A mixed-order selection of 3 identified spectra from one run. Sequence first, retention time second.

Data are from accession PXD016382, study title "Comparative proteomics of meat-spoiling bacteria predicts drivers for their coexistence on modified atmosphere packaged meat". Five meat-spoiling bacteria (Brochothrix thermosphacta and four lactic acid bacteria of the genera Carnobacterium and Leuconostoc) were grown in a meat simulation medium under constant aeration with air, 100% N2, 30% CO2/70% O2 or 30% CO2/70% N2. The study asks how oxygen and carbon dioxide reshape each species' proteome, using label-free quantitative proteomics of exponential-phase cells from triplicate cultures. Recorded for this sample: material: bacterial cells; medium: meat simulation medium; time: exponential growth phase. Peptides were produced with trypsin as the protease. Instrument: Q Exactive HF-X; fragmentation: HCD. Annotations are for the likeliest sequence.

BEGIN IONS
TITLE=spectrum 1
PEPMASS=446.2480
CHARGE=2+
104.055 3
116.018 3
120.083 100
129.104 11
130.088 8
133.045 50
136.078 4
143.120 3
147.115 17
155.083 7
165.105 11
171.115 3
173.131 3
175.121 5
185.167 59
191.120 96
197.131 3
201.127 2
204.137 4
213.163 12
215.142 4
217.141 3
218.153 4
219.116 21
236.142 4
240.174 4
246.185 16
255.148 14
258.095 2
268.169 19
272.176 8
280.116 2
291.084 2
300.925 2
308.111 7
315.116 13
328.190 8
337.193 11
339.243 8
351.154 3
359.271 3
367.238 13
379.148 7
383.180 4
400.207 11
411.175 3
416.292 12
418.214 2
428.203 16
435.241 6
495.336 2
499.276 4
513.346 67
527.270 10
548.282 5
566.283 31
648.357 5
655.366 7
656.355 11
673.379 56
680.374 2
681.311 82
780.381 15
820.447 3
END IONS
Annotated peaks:
147.115  y1
246.185  y2
359.271  y3
416.292  y4
513.346  y5
673.379  y6
337.193  y6 2+
820.447  y7
219.116  b2
379.148  b3
129.104  y1-H2O
130.088  y1-NH3
656.355  y6-NH3
191.120  a2
351.154  a3
143.120  int. GI-CO
155.083  int. PG
171.115  int. GI
185.167  int. IV-CO
213.163  int. IV
258.095  int. C[+57.0215]P
268.169  int. PGI
280.116  int. FC[+57.0215]-CO
308.111  int. FC[+57.0215]
315.116  int. C[+57.0215]PG
367.238  int. PGIV
428.203  int. C[+57.0215]PGI
120.083  F immonium
133.045  C(cam) immonium
Likeliest peptide: AFC[+57.0215]PGIVK
Match confidence: 0.99
Elution time: 39.5 minutes

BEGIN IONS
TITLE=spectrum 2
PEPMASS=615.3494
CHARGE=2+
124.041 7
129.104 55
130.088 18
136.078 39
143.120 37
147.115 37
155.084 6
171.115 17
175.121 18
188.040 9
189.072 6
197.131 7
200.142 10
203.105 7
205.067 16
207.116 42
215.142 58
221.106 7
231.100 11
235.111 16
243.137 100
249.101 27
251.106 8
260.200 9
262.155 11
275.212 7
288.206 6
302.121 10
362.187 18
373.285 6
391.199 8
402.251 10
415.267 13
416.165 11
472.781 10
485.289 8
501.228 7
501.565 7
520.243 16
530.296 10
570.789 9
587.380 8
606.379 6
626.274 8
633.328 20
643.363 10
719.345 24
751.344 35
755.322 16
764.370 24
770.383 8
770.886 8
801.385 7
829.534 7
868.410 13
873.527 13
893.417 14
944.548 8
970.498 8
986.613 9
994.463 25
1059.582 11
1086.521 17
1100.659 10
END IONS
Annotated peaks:
147.115  y1
260.200  y2
373.285  y3
587.380  y5
829.534  y7
415.267  y7 2+
944.548  y8
472.781  y8 2+
1059.582  y9
530.296  y9 2+
171.115  b2
970.498  b9
129.104  y1-H2O
130.088  y1-NH3
143.120  a2
Likeliest peptide: GLDN[+0.9840]NKVDLIK
Match confidence: 0.98
Elution time: 40.0 minutes

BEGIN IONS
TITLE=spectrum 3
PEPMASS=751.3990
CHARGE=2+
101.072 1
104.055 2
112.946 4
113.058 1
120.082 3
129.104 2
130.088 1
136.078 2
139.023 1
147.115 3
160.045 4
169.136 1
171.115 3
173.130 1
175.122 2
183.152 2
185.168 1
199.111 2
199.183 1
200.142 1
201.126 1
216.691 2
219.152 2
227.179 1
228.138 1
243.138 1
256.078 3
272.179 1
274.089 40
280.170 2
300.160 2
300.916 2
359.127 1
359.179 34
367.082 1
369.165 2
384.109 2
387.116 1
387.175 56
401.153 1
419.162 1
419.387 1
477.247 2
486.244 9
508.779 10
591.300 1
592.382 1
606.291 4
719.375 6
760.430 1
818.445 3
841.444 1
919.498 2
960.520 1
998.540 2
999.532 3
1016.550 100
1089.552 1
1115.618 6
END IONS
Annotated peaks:
175.122  y1
477.247  y4
606.291  y5
719.375  y6
818.445  y7
919.498  y8
1016.550  y9
508.779  y9 2+
1115.618  y10
160.045  b1
274.089  b2
387.175  b3
486.244  b4
998.540  y9-H2O
999.532  y9-NH3
256.078  b2-H2O
369.165  b3-H2O
359.179  a3
171.115  int. PT-CO
173.130  int. TV-CO
199.111  int. PT
200.142  int. NL-CO
201.126  int. TV
228.138  int. NL
243.138  int. IE
101.072  Q immonium
104.055  M immonium
Likeliest peptide: [+27.9949]-MNLVPTVIEQSSR
Match confidence: 0.85
Elution time: 61.2 minutes